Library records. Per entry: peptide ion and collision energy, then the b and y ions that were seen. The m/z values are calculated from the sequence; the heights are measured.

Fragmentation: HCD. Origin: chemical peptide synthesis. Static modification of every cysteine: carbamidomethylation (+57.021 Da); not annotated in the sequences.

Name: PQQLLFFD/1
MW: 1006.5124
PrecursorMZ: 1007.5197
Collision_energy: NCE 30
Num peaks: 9
226.119 46 b2
281.113 3 y2
354.177 100 b3
428.182 2 y3
467.261 74 b4
580.345 24 b5
727.414 12 b6
782.408 1 y6
874.482 3 b7

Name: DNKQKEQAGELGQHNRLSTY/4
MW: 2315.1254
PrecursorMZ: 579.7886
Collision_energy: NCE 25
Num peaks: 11
182.081 67 y1
445.728 33 y7^2
564.768 33 b10^2
594.810 67 y10^2
653.661 67 y17^3
678.675 67 b18^3
687.842 67 y12^2
696.359 100 y18^3
712.358 67 b19^3
723.360 67 y13^2
753.389 33 y6

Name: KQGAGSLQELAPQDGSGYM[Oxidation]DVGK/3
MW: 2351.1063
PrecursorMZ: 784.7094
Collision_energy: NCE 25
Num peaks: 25
204.134 6 y2
303.203 2 y3
385.219 1 b4
418.230 1 y4
450.233 10 b9^2
506.775 11 b10^2
542.293 9 b11^2
565.265 1 y5
635.274 100 y12^2
642.357 2 b7
654.849 1 b13^2
670.793 12 y13^2
727.335 1 y14^2
728.328 1 y6
770.416 3 b8
872.382 2 y8
899.458 10 b9
929.403 6 y9
1012.542 9 b10
1025.463 1 b20^2
1044.430 9 y10
1083.579 54 b11
1172.489 2 y11
1269.542 41 y12
1340.579 4 y13

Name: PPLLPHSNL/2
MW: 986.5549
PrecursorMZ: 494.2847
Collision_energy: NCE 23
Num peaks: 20
132.102 5 y1
195.113 4 b2
246.145 14 y2
308.197 6 b3
328.200 14 b6^2
333.177 17 y3
371.716 24 b7^2
397.232 1 y7^2
421.281 26 b4
428.737 85 b8^2
445.758 100 y8^2
470.236 5 y4
518.334 4 b5
567.289 35 y5
655.393 38 b6
680.373 10 y6
742.425 15 b7
793.457 11 y7
856.468 2 b8
890.509 37 y8

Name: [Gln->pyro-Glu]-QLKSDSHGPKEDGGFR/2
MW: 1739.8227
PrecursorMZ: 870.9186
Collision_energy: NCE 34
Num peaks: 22
175.119 16 y1
436.230 100 y4
440.250 5 b4
481.738 4 y9^2
550.268 7 y10^2
551.257 31 y5
555.277 19 b5
593.784 16 y11^2
651.297 5 y12^2
680.300 10 y6
694.813 11 y13^2
779.368 31 b7
808.395 6 y7
836.390 18 b8
905.448 23 y8
962.469 56 y9
1061.537 4 b10
1099.528 15 y10
1186.560 17 y11
1190.580 7 b11
1301.587 5 y12
1305.607 26 b12

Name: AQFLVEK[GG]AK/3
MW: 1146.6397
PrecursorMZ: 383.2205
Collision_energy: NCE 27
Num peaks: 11
147.113 11 y1
200.103 75 b2
218.150 22 y2
344.703 5 y5^2
347.171 68 b3
401.245 3 y6^2
460.288 51 y3
559.324 5 b5
589.330 100 y4
688.399 87 y5
801.483 18 y6

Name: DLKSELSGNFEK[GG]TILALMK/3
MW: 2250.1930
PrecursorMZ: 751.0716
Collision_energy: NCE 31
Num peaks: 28
147.113 49 y1
229.118 14 b2
278.153 60 y2
391.237 26 y3
444.245 14 b4
462.274 31 y4
472.738 17 b9^2
516.318 20 y8^2
573.288 20 b5
575.359 42 y5
654.373 41 y10^2
686.372 32 b6
688.443 42 y6
773.404 29 b7
782.386 17 b13^2
783.421 34 y13^2
789.490 100 y7
830.425 30 b8
839.963 18 y14^2
895.470 17 b15^2
904.485 22 y15^2
930.989 20 b16^2
944.468 50 b9
948.001 86 y16^2
1012.048 52 y17^2
1031.628 64 y8
1160.671 33 y9
1220.579 20 b11

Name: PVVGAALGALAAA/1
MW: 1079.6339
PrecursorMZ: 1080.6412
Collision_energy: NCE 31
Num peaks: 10
197.128 21 b2
296.197 36 b3
353.218 24 b4
424.255 45 b5
495.293 100 b6
608.377 48 b7
665.398 37 b8
736.435 82 b9
849.519 25 b10
920.556 20 b11

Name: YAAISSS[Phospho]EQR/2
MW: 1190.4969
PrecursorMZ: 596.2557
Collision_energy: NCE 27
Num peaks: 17
175.119 5 y1
235.108 84 b2
303.178 7 y2
306.145 89 b3
387.145 2 y6^2
419.229 9 b4
432.220 5 y3
443.687 5 y7^2
479.206 6 y8^2
506.261 3 b5
514.724 3 y9^2
599.219 7 y4
686.250 11 y5
773.283 100 y6
886.367 35 y7
957.404 57 y8
1028.441 14 y9